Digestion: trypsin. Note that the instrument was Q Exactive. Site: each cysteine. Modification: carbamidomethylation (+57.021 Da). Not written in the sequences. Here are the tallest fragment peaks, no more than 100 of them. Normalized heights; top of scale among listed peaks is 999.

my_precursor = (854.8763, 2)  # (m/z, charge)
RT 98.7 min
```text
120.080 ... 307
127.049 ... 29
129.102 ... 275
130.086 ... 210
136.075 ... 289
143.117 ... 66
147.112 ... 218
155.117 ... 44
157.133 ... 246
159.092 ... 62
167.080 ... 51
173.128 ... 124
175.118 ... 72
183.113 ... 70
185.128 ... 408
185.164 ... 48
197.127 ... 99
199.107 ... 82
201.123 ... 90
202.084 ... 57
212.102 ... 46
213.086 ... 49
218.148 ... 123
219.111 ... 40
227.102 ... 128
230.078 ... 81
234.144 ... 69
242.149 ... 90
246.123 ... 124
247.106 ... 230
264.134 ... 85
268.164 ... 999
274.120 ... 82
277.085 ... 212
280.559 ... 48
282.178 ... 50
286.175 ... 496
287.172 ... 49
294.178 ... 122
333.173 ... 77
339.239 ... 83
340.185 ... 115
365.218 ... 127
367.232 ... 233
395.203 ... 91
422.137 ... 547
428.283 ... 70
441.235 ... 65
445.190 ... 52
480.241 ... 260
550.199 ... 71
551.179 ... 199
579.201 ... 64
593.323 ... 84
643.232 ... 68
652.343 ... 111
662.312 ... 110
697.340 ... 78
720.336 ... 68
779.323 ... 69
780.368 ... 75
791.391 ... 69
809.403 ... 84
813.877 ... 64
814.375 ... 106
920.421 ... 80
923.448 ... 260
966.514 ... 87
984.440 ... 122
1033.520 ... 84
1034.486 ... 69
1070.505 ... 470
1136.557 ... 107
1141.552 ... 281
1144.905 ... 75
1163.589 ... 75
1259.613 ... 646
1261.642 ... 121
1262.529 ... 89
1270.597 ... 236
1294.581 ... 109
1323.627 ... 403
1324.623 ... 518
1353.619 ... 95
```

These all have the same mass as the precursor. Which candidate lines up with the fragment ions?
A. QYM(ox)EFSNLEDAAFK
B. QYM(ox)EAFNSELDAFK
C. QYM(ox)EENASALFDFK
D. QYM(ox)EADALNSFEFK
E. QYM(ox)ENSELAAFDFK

B = QYM(ox)EAFNSELDAFK. In terms of matched b and y ions, the counts are 5 for A, 10 for B, 4 for C, 5 for D and 4 for E.

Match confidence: 99%
Fragment matches:
m/z 147.11: y1+
m/z 294.18: y2+
m/z 365.22: y3+
m/z 480.24: y4+
m/z 593.32: y5+
m/z 809.40: y7+
m/z 923.45: y8+
m/z 1070.51: y9+
m/z 1141.55: y10+
m/z 1270.60: y11+
m/z 129.10: y1-H2O+
m/z 130.09: y1-NH3+
m/z 791.39: y7-H2O+
m/z 274.12: b2-H2O+
m/z 422.14: b3-NH3+
m/z 550.20: b4-H2O+
m/z 551.18: b4-NH3+
m/z 264.13: a2+
m/z 445.19: int(SELD)
m/z 120.08: imm(F)
m/z 136.08: imm(Y)